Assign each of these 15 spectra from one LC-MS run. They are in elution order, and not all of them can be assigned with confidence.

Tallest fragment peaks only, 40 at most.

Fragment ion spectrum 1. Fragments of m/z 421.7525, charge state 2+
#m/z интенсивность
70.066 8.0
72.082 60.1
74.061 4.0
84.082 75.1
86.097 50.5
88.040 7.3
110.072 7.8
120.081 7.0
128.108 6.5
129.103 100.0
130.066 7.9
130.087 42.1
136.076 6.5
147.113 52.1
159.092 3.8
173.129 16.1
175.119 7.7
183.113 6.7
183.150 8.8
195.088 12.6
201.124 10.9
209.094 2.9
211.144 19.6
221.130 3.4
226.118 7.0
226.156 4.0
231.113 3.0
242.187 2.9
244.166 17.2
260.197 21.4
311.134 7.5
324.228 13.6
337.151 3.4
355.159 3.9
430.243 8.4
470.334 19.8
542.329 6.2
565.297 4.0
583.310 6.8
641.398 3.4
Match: (fo)-TDKPLLK (prob. 85%)
PTMs: formylation on the N-terminus
Calculated monoisotopic mass: 841.4909 Da
Matched intensity: 62%
Protein: 60S ribosomal protein L2 (SMACR_08848, A0A8S8ZX45)
Species: Sordaria macrospora
Matched peaks: 70.066 -> immonium P, 74.061 -> immonium T, 84.082 -> immonium K-NH3, 86.097 -> immonium L/I, 88.040 -> immonium D, 129.103 -> y1-H2O, 130.087 -> y1-NH3, 147.113 -> y1, 242.187 -> y2-H2O, 260.197 -> y2, 324.228 -> internal PLL, 355.159 -> b3-H2O, 470.334 -> y4, 565.297 -> b5-H2O, 583.310 -> b5

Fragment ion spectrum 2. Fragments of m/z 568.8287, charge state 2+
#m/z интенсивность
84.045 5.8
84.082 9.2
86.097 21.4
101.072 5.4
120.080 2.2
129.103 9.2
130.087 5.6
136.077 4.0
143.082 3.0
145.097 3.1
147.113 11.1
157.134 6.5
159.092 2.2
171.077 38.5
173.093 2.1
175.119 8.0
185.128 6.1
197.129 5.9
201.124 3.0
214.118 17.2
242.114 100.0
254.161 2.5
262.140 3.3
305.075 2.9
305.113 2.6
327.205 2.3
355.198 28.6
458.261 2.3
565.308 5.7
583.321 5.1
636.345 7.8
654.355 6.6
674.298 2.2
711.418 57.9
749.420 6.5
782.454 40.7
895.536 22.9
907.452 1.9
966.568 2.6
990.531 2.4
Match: (fo)-AAALAPRPVDK (prob. 85%)
PTMs: formylation on the N-terminus
Calculated monoisotopic mass: 1135.6350 Da
Matched intensity: 85%
Protein: 60S ribosomal protein L13 (SMACR_12601, A0A8S8ZXY5)
Species: Sordaria macrospora
Matched peaks: 84.082 -> immonium K-NH3, 86.097 -> immonium L/I, 129.103 -> y1-H2O, 130.087 -> y1-NH3, 143.082 -> a2, 147.113 -> y1, 157.134 -> internal AL-CO, 171.077 -> b2, 185.128 -> internal AL, 197.129 -> internal PV, 214.118 -> a3, 242.114 -> b3, 254.161 -> internal PR, 262.140 -> y2, 327.205 -> a4, 355.198 -> b4, 458.261 -> y4, 565.308 -> internal PRPVD, 711.418 -> y6, 782.454 -> y7, 895.536 -> y8, 966.568 -> y9, 990.531 -> b10

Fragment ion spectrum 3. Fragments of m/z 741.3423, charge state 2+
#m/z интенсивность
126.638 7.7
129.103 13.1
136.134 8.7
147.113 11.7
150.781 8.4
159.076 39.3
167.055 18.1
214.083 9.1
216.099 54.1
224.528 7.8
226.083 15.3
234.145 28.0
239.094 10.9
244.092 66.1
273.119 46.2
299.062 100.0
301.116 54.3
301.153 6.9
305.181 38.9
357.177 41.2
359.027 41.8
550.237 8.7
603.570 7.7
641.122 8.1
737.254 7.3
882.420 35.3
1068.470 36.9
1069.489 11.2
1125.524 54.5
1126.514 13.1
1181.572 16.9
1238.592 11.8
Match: NELGE(cam)SDEFVASK (prob. 40%) or NE(cam)LGESDEFVASK (prob. 20%) or (cam)-NELGESDEFVASK (prob. 10%)
Matched peaks (first sequence): 129.103 -> y1-H2O, 147.113 -> y1, 159.076 -> internal AS, 216.099 -> a2, 226.083 -> b2-H2O, 234.145 -> y2, 244.092 -> b2, 305.181 -> y3, 357.177 -> b3, 882.420 -> y8, 1238.592 -> y11

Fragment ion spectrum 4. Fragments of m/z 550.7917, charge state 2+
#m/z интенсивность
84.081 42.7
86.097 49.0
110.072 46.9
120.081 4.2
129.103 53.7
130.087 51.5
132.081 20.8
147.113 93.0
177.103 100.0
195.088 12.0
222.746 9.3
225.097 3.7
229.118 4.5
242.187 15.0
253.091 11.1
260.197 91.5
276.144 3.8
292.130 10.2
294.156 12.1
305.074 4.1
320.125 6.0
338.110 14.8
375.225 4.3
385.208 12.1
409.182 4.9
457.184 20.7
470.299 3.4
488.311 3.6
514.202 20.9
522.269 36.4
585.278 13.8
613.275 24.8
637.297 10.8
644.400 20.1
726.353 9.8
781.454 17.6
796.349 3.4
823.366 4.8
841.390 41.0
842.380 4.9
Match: (cam)-FDHGVLDIK (prob. 40%) or FD(cam)HGVLDIK (prob. 35%)
Matched peaks (first sequence): 84.081 -> immonium K-NH3, 86.097 -> immonium L/I, 110.072 -> immonium H, 120.081 -> immonium F, 129.103 -> y1-H2O, 130.087 -> y1-NH3, 147.113 -> y1, 177.103 -> a1, 195.088 -> internal HG, 229.118 -> internal LD, 242.187 -> y2-H2O, 260.197 -> y2, 292.130 -> a2, 294.156 -> internal HGV, 320.125 -> b2, 375.225 -> y3, 385.208 -> internal GVLD, 409.182 -> internal DHGV, 457.184 -> b3, 470.299 -> y4-H2O, 488.311 -> y4, 514.202 -> b4, 585.278 -> a5, 613.275 -> b5, 644.400 -> y6, 726.353 -> b6, 781.454 -> y7, 841.390 -> b7

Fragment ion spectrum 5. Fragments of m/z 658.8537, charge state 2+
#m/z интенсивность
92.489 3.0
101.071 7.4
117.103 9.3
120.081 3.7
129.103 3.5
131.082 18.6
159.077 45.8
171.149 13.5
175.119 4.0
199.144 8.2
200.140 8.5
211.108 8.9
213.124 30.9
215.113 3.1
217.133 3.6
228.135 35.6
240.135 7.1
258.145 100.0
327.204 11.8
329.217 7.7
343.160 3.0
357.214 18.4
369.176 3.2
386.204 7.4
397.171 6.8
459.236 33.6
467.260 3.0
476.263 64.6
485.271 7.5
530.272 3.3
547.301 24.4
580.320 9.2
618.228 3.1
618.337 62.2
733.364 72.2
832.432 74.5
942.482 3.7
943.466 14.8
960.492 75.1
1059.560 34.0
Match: unidentified

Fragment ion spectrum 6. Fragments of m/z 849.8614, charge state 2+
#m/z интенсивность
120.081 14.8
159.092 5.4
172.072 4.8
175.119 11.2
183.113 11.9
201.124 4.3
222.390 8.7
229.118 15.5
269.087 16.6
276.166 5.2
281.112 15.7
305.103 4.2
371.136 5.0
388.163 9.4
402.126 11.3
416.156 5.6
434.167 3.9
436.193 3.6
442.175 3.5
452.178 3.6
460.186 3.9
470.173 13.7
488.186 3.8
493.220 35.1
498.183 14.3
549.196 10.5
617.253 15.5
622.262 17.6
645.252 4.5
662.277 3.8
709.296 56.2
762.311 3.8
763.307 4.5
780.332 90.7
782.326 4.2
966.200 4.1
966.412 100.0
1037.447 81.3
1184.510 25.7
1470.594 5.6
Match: LDS(fo)GNFAWASEGC(cam)TR (prob. 85%)
PTMs: formylation on S3 and carbamidomethylation on C13
Calculated monoisotopic mass: 1697.7104 Da
Matched intensity: 79%
Protein: 40S ribosomal protein S8 (SMACR_06264, A0A8S8ZEW7)
Species: Sordaria macrospora
Matched peaks: 120.081 -> immonium F, 159.092 -> immonium W, 172.072 -> internal GN, 175.119 -> y1, 201.124 -> a2, 229.118 -> b2, 276.166 -> y2, 402.126 -> internal DS(fo)GN, 434.167 -> internal S(fo)GNF, 436.193 -> y3, 493.220 -> y4, 498.183 -> b5-NH3, 622.262 -> y5, 645.252 -> b6-NH3, 662.277 -> b6, 709.296 -> y6, 762.311 -> y7-H2O, 763.307 -> y7-NH3, 780.332 -> y7, 966.412 -> y8, 1037.447 -> y9, 1184.510 -> y10, 1470.594 -> y13

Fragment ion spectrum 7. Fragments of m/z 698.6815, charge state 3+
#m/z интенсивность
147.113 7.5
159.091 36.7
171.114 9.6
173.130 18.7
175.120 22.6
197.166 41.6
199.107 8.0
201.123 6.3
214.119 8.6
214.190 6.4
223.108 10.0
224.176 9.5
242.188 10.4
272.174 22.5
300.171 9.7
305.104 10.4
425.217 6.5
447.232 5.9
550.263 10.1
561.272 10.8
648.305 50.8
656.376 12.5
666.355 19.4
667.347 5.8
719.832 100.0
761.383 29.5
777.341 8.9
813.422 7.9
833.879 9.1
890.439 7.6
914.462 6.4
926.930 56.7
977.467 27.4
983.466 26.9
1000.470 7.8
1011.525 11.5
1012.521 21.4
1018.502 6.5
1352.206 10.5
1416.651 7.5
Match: KIWLDPNEVSEISNANSR plus a sodium ion in place of a proton (+21.982 Da), site not determined (prob. 90%)
Protein: Ribosomal protein L19 (SMACR_12706, A0A8S8ZZE1)
Species: Sordaria macrospora
Matched peaks: 159.091 -> immonium W, 173.130 -> internal IS-CO, 175.120 -> y1, 201.123 -> internal IS, 214.190 -> a2, 224.176 -> b2-H2O, 242.188 -> b2, 272.174 -> internal IW-CO, 300.171 -> internal IW, 447.232 -> y4, 561.272 -> y5, 648.305 -> y6, 656.376 -> b5, 719.832 -> y13++, 761.383 -> y7, 777.341 -> y14++, 833.879 -> y15++, 890.439 -> y8, 926.930 -> y16++, 977.467 -> y9, 983.466 -> y17++, 1000.470 -> b8-H2O, 1018.502 -> b8

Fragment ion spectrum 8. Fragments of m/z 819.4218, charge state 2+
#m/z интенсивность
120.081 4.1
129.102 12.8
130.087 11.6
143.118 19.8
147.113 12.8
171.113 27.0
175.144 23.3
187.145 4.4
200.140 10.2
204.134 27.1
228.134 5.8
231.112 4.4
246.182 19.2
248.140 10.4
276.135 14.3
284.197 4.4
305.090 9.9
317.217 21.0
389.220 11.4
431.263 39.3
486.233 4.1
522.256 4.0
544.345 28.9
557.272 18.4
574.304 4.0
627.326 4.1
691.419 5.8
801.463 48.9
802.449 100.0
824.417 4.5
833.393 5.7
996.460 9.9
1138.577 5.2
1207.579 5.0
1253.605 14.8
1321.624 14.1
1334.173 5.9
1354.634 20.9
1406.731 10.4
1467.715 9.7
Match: VALTDNSIIEENLGK + a sodium ion in place of a proton (+21.982 Da) (site open) (prob. 90%)
Protein: 60S ribosomal protein L7 (SMACR_02108, A0A8S8ZG88)
Species: Sordaria macrospora
Matched peaks: 129.102 -> y1-H2O, 130.087 -> y1-NH3, 143.118 -> a2, 147.113 -> y1, 171.113 -> b2, 204.134 -> y2, 284.197 -> b3, 317.217 -> y3, 431.263 -> y4, 824.417 -> y7, 1138.577 -> y10, 1207.579 -> b11, 1253.605 -> y11, 1321.624 -> b12, 1354.634 -> y12, 1467.715 -> y13

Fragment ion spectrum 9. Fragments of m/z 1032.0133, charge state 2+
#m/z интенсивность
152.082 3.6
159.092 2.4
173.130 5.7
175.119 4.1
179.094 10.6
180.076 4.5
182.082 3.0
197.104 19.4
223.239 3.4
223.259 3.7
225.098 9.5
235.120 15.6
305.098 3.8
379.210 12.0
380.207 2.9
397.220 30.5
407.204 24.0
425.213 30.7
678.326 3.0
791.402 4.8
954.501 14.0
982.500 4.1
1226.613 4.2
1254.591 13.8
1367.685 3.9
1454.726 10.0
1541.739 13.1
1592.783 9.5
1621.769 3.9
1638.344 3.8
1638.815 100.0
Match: SLSHPSSLGS(fo)QPTFSSLFR (prob. 15%) or SLSHPSSLGSQPTFS(fo)SLFR (prob. 10%) or SLSHPSSLGSQPTFSS(fo)LFR (prob. 10%)
Matched peaks (first sequence): 173.130 -> a2, 175.119 -> y1, 197.104 -> internal SH-CO, 225.098 -> internal SH, 235.120 -> internal HP, 397.220 -> a4, 407.204 -> b4-H2O, 425.213 -> b4, 678.326 -> b7-H2O, 791.402 -> b8-H2O, 954.501 -> y8, 1254.591 -> y11, 1367.685 -> y12, 1454.726 -> y13, 1541.739 -> b15, 1621.769 -> y15-NH3, 1638.815 -> y15

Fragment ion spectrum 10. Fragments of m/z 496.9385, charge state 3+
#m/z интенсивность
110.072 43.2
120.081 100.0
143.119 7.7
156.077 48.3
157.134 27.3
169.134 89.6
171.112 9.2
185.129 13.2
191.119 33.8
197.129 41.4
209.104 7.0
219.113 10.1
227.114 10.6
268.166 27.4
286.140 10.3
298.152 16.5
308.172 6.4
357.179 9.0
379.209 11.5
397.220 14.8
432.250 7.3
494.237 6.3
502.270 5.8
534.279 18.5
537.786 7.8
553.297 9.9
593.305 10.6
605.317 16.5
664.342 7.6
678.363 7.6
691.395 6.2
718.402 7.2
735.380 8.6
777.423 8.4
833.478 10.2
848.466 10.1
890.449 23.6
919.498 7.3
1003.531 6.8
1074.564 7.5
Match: FAPVALGDIAHVAAH (prob. 99%)
PTMs: none
Calculated monoisotopic mass: 1487.7885 Da
Matched intensity: 88%
Protein: NmrA-like domain-containing protein (SMACR_07352, A0A8S8ZP32)
Species: Sordaria macrospora
Cleavage: one end was not made by the enzyme
Matched peaks: 110.072 -> immonium H, 120.081 -> immonium F, 143.119 -> internal VA-CO, 156.077 -> y1, 157.134 -> internal AL-CO, 169.134 -> internal PV-CO, 171.112 -> internal VA, 185.129 -> internal AL, 191.119 -> a2, 197.129 -> internal PV, 209.104 -> y2-H2O, 219.113 -> b2, 227.114 -> y2, 268.166 -> internal APV, 286.140 -> internal LGD, 298.152 -> y3, 308.172 -> internal AHV, 357.179 -> internal ALGD, 379.209 -> y4-H2O, 397.220 -> y4, 502.270 -> y10++, 534.279 -> y5, 537.786 -> y11++, 553.297 -> internal PVALGD, 605.317 -> y6, 718.402 -> y7, 890.449 -> y9, 1003.531 -> y10, 1074.564 -> y11

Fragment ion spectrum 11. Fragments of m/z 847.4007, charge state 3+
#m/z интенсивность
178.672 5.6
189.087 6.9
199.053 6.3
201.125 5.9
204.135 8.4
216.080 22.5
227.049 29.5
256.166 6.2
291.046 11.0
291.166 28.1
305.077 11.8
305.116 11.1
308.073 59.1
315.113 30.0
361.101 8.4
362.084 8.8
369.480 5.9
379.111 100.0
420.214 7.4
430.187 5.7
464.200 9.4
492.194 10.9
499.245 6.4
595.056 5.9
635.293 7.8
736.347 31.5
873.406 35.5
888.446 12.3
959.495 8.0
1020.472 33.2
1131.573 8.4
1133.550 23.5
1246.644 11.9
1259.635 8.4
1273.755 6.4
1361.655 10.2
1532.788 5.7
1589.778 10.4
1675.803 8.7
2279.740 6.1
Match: C(cam)M(ox)ALAATESGGIDLLFHTNTESGK as its M+1 isotope (prob. 99%)
PTMs: carbamidomethylation on C1 and oxidation on M2
Calculated monoisotopic mass: 2538.1730 Da
Matched intensity: 67%
Protein: General stress protein FMN-binding split barrel domain-containing protein (SMACR_00802, A0A8S8ZZU6)
Species: Sordaria macrospora
Matched peaks: 204.135 -> y2, 256.166 -> internal ALA, 291.166 -> y3, 308.073 -> b2, 315.113 -> b3-CH4SO, 361.101 -> b3-H2O, 379.111 -> b3, 420.214 -> y4, 464.200 -> a4, 492.194 -> b4, 635.293 -> y6, 736.347 -> y7, 873.406 -> y8, 1020.472 -> y9, 1133.550 -> y10, 1246.644 -> y11, 1361.655 -> y12, 1675.803 -> y16

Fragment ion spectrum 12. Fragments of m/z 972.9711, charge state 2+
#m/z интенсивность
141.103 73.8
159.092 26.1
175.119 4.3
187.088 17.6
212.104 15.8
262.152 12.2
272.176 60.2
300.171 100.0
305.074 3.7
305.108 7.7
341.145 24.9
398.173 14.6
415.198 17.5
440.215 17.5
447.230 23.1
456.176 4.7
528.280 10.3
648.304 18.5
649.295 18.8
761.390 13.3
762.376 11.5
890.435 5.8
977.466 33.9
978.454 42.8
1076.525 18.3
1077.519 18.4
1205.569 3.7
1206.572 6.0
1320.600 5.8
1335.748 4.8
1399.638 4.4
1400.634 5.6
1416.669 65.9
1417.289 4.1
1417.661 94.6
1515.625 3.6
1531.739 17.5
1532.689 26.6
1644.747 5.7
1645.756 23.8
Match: IWLDPNEVSEISN(deam)ANSR (prob. 50%) or IWLDPN(deam)EVSEISNANSR (prob. 10%)
Matched peaks (first sequence): 159.092 -> immonium W, 175.119 -> y1, 212.104 -> internal PN, 262.152 -> y2, 272.176 -> a2, 300.171 -> b2, 341.145 -> internal PNE, 415.198 -> internal WLD, 440.215 -> internal LDPN, 447.230 -> y4, 456.176 -> internal DPNE, 528.280 -> b4, 649.295 -> y6, 762.376 -> y7, 978.454 -> y9, 1077.519 -> y10, 1206.572 -> y11, 1320.600 -> y12, 1399.638 -> y13-H2O, 1400.634 -> y13-NH3, 1417.661 -> y13, 1532.689 -> y14, 1645.756 -> y15

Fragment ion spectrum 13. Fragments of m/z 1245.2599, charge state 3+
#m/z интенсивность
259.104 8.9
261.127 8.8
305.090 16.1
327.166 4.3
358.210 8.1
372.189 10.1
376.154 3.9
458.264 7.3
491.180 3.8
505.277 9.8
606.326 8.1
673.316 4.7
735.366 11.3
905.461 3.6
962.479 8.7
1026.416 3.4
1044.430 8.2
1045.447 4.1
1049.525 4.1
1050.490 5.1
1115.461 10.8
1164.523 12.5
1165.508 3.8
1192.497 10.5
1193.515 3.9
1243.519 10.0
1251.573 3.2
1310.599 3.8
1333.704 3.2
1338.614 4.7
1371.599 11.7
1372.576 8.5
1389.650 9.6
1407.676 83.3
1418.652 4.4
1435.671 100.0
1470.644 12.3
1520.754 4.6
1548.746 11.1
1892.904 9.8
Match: M(ox)LDDFDKYAQQVSGNIGSSLIPSS(fo)SSGGIETFNPK (prob. 30%) or M(ox)LDDFDKYAQQVSGNIGSSLIPSSS(fo)SGGIETFNPK (prob. 30%) or M(ox)LDDFDKYAQQVSGNIGS(fo)SLIPSSSSGGIETFNPK (prob. 10%) or M(ox)LDDFDKYAQQVSGNIGSS(fo)LIPSSSSGGIETFNPK (prob. 10%)
Matched peaks (first sequence): 259.104 -> internal SGN, 261.127 -> b2, 358.210 -> y3, 372.189 -> internal QVSG, 376.154 -> b3, 491.180 -> b4, 505.277 -> y4, 606.326 -> y5, 735.366 -> y6, 905.461 -> y8, 962.479 -> y9, 1026.416 -> b8-H2O, 1044.430 -> b8, 1049.525 -> y10, 1115.461 -> b9, 1243.519 -> b10, 1251.573 -> y12, 1338.614 -> y13, 1371.599 -> b11, 1418.652 -> y14-NH3, 1435.671 -> y14, 1470.644 -> b12, 1548.746 -> y15, 1892.904 -> y19

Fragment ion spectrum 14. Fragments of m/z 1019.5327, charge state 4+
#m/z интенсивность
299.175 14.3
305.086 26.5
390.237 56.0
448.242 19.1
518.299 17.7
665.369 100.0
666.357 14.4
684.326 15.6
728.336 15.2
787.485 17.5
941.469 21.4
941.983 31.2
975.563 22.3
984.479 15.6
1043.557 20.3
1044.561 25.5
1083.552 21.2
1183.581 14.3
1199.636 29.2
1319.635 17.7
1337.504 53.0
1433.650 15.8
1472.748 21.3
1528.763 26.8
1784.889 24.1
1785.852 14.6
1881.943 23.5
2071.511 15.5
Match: YIIQFPQQTTQTAQVIFNAPPSQC(cam)ISHTSPLAAFLR as its M+1 isotope (prob. 85%)
PTMs: carbamidomethylation on C24
Calculated monoisotopic mass: 4073.0833 Da
Matched intensity: 53%
Protein: CENP-V/GFA domain-containing protein (SMACR_02294, A0A8S8ZJ60)
Species: Sordaria macrospora
Matched peaks: 390.237 -> b3, 518.299 -> b4, 665.369 -> b5, 684.326 -> internal PQQTTQ, 787.485 -> y7, 941.469 -> y17++, 975.563 -> y9, 1199.636 -> y11, 1472.748 -> y13, 1528.763 -> y28++, 1784.889 -> y16, 1881.943 -> y17

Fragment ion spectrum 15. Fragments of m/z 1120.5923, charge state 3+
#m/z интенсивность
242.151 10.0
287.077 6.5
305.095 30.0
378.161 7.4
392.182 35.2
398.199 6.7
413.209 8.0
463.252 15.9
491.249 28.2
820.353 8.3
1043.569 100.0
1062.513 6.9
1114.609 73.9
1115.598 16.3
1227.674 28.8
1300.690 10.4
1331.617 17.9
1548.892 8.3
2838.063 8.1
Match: IDYVINNAGINLSSQNSSLQLAPDDLLETIK as its M+1 isotope (prob. 55%)
Matched peaks: 242.151 -> internal LQ, 392.182 -> b3, 463.252 -> a4, 491.249 -> b4, 1043.569 -> y9, 1114.609 -> y10, 1227.674 -> y11, 1300.690 -> b12

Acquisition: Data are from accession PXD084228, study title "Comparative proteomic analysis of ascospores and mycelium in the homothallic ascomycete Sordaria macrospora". The sample material stems from Sordaria macrospora. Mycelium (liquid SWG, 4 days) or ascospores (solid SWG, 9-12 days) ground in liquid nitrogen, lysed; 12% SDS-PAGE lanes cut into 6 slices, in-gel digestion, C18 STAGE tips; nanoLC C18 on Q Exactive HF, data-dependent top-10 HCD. Experimental condition: genotype: wild type; medium: SWG medium. Digestion of the proteins employed trypsin. The peptide ions were fragmented by HCD; the mass spectrometer was Q Exactive HF.